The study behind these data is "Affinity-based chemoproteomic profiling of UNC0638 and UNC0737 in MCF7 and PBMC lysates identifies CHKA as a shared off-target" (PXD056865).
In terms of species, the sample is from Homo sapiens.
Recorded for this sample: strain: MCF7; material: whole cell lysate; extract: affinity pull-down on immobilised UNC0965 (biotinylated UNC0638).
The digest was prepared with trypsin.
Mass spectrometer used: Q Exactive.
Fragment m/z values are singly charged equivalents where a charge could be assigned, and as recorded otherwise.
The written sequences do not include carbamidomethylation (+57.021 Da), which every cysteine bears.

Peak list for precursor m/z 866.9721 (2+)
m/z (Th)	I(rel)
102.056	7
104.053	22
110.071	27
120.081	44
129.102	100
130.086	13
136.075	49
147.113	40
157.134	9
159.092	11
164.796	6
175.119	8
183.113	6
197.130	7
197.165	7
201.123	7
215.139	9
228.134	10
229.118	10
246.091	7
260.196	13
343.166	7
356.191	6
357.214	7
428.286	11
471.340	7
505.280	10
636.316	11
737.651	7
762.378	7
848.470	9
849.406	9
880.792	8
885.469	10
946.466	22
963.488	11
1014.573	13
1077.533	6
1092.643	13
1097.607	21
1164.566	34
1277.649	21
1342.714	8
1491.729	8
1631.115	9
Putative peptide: KLDVLSNDLVMNMLK
Est. probability: 99%
Other possibilities: none
Calculated mass: 1731.9263 Da
Precursor mass error: +1.9 ppm
Bond coverage: 12 of 14
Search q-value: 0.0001
Organism: Homo sapiens
Neutral mass: 1731.930 Da
Order not fixed by the main ion series: K1-L2, L9-V10
Fragment ions: 104.05 = imm(M), 129.10 = y1-H2O, 130.09 = y1-NH3, 147.11 = y1, 260.20 = y2, 357.21 = b3, 505.28 = y4, 636.32 = y5, 848.47 = y7, 885.47 = b8, 946.47 = y8-NH3, 963.49 = y8, 1077.53 = y9, 1097.61 = b10, 1164.57 = y10, 1277.65 = y11, 1342.71 = b12, 1491.73 = y13